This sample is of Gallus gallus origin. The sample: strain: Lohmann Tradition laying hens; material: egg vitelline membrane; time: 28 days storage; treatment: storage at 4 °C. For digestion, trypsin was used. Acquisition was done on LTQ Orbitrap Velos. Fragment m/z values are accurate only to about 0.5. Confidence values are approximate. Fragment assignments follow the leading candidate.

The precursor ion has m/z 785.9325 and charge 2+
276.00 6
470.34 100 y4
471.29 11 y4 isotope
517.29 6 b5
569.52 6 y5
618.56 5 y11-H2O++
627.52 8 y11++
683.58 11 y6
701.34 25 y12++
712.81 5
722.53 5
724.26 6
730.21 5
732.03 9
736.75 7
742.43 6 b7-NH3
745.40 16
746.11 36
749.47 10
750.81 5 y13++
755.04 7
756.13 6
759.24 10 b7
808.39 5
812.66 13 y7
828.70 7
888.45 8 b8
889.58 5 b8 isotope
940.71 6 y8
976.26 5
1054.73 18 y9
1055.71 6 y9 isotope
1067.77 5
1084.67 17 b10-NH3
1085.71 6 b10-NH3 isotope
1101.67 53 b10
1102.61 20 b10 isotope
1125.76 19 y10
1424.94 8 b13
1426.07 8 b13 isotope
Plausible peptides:
#1 AVFQANQENVPILK, 0.99
Modifications: none; Elemental formula: C71H115N19O21; Monoisotopic mass: 1569.8515 Da; Precursor error: -0.7 ppm; Matched intensity: 73%; Protein's organism: Gallus gallus; Stretches of unproven order: P11-L13